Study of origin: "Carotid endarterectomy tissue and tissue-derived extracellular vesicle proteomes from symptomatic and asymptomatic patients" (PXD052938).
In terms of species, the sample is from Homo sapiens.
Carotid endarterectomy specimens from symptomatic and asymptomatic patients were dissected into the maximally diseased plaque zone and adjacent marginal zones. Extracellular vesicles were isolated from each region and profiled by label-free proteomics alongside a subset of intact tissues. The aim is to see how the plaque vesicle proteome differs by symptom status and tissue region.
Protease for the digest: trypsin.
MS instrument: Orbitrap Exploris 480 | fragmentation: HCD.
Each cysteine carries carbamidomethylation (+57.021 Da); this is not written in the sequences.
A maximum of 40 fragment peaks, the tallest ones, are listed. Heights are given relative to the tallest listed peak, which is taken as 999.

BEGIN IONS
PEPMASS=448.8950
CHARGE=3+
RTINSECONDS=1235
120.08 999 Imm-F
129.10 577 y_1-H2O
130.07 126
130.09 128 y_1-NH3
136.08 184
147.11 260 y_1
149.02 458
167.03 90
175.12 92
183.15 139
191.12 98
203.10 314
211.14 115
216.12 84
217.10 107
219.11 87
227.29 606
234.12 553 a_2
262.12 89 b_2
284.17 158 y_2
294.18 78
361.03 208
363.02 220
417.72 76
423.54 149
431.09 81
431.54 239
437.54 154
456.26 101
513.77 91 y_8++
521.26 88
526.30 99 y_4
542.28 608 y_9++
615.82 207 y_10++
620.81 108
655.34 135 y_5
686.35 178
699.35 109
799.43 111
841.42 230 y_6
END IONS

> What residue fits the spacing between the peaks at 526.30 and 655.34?
Taking the difference yields 129.04, in agreement with glutamate (E), residue mass 129.04.

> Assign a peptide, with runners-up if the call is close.
NFGGKWEEIHK, probability 99%

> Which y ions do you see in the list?
y1, y2, y4, y5, y6, y8, y9 and y10.